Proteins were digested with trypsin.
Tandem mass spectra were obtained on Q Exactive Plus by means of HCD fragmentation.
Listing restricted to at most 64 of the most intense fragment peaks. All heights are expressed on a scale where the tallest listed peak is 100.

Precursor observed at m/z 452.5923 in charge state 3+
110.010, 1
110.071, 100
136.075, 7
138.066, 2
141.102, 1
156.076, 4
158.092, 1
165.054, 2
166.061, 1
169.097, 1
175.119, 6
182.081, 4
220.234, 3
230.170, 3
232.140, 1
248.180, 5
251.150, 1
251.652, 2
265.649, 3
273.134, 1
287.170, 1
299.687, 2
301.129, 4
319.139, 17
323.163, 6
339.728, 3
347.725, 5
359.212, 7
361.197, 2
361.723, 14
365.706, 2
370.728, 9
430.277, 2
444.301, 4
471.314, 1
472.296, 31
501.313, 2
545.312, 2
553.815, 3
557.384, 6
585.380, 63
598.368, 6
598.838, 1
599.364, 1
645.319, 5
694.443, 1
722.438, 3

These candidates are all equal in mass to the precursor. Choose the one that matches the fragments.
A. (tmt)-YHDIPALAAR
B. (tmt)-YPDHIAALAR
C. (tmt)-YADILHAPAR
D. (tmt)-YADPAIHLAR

Choose A, (tmt)-YHDIPALAAR. Count the b and y ions that match: 8 for A, 3 for B, 1 for C and 1 for D.

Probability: 0.99
Assigned peaks: 110.071 imm(H); 136.075 imm(Y); 158.092 y1-NH3; 175.119 y1; 230.170 whole tag; 265.649 b2++; 299.687 y6++; 323.163 b3++; 430.277 y4; 501.313 y5; 598.368 y6; 645.319 b3